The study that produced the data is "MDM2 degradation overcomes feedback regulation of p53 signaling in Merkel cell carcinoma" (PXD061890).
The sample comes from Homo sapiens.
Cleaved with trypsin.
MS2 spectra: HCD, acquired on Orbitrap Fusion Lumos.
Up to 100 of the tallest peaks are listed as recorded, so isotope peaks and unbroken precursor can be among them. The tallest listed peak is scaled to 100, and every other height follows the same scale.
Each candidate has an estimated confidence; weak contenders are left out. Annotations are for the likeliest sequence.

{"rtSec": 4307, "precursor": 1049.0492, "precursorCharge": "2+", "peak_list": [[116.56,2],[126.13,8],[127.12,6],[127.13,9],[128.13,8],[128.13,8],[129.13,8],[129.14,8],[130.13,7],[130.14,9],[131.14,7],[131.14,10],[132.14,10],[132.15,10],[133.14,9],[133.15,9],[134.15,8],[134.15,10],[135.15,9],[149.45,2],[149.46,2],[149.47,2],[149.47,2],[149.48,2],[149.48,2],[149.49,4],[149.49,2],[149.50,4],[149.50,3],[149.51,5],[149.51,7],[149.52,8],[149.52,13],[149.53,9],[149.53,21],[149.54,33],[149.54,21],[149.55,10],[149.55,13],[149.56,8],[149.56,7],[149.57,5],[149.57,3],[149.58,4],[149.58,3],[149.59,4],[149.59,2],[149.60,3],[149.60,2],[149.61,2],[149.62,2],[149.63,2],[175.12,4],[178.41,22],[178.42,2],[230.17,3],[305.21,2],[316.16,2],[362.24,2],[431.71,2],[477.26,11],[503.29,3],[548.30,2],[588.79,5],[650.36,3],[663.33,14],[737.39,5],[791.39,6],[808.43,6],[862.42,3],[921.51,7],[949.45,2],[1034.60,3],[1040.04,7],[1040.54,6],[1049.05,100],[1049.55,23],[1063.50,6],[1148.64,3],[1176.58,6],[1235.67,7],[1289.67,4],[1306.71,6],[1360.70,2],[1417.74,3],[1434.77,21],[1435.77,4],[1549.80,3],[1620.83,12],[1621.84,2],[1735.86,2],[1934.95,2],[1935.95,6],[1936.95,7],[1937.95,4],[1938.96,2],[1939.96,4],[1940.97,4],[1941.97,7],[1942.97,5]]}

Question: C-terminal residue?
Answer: Arginine, written R.

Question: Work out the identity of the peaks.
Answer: 126.13 -> reporter ion | 127.12 -> reporter ion | 127.13 -> reporter ion | 128.13 -> reporter ion | 128.13 -> reporter ion | 129.13 -> reporter ion | 129.14 -> reporter ion | 130.13 -> reporter ion | 130.14 -> reporter ion | 131.14 -> reporter ion | 131.14 -> reporter ion | 132.14 -> reporter ion | 132.15 -> reporter ion | 133.14 -> reporter ion | 133.15 -> reporter ion | 134.15 -> reporter ion | 134.15 -> reporter ion | 135.15 -> reporter ion | 175.12 -> y1 | 305.21 -> cleaved tag | 316.16 -> y3-NH3 | 362.24 -> b1 | 477.26 -> b2 | 503.29 -> y5 | 548.30 -> b3 | 650.36 -> y6 | 663.33 -> b4 | 737.39 -> y7 | 791.39 -> b5 | 808.43 -> y8 | 862.42 -> b6 | 921.51 -> y9 | 949.45 -> b7 | 1034.60 -> y10 | 1040.04 -> precursor-H2O(2+) | 1040.54 -> precursor-H2O(2+) isotope | 1049.05 -> precursor(2+) | 1049.55 -> precursor(2+) isotope | 1063.50 -> b8 | 1148.64 -> y11 | 1176.58 -> b9 | 1235.67 -> y12 | 1289.67 -> b10 | 1306.71 -> y13 | 1360.70 -> b11 | 1417.74 -> y14-NH3 | 1434.77 -> y14 | 1435.77 -> y14 isotope | 1549.80 -> y15 | 1620.83 -> y16 | 1621.84 -> y16 isotope | 1735.86 -> y17

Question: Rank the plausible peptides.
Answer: (+304.21)-GDADQASNILASFGLSAR (99%)

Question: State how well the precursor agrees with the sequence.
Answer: Against the calculated m/z of 1049.0484, the error is +0.7 ppm.

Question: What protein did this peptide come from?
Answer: Matrin-3 (MATR3, P43243), residues 103 to 120.

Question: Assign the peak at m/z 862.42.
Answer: It is b6 at m/z 862.42: the first 6 residues (GDADQA), charge 1+.